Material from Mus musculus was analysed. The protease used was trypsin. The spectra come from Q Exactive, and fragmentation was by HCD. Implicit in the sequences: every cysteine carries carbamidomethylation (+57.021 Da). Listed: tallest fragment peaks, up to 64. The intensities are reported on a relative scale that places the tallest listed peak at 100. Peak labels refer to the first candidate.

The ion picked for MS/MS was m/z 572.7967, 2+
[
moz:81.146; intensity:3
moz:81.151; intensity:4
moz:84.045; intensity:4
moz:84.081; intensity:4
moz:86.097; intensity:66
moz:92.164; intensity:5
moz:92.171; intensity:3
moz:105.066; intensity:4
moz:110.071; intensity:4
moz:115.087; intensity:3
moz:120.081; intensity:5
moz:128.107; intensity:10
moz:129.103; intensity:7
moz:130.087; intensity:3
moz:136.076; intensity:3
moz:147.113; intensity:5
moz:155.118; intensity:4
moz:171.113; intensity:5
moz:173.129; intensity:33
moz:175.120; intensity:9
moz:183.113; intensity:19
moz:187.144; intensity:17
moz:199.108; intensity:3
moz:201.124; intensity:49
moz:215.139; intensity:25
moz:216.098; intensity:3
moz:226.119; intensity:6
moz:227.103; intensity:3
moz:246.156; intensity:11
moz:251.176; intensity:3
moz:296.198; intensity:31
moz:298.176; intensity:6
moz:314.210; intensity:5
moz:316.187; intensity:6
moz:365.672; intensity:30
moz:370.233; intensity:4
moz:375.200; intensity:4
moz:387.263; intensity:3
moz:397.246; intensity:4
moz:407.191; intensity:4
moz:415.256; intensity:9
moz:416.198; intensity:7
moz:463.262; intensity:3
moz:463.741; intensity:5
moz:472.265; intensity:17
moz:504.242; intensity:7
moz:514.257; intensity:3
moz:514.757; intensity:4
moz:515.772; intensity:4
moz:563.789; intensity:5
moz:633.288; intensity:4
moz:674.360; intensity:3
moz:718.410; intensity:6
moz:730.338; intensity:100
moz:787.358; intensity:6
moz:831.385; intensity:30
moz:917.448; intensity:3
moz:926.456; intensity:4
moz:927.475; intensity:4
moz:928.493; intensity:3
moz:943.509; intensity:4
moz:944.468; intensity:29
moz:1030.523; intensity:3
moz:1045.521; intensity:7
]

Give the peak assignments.
ion	m/z
y6+	730.338
L/I immonium	86.097
b2+	201.124
a2+	173.129
b3-H2O+	296.198
y6++	365.672
y7+	831.385
y8+	944.468
int. TL	215.139
b2-H2O+	183.113
int. TL-CO	187.144
y2+	246.156
b4+	415.256
y1+	175.120
y7++	416.198
y4+	504.242
y9+	1045.521
int. TLT	316.187
int. TLT-H2O	298.176
int. TP-CO	171.113
parent-H2O++	563.789
b3+	314.210
b4-H2O+	397.246
y3+	375.200
E-H2O immonium	84.045
y5+	633.288
y8-H2O+	926.456
y7-H2O++	407.191
int. TP	199.108
y9-H2O++	514.257
a4+	387.263
int. PE	227.103

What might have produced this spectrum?
- VTLTPEEEAR | 99%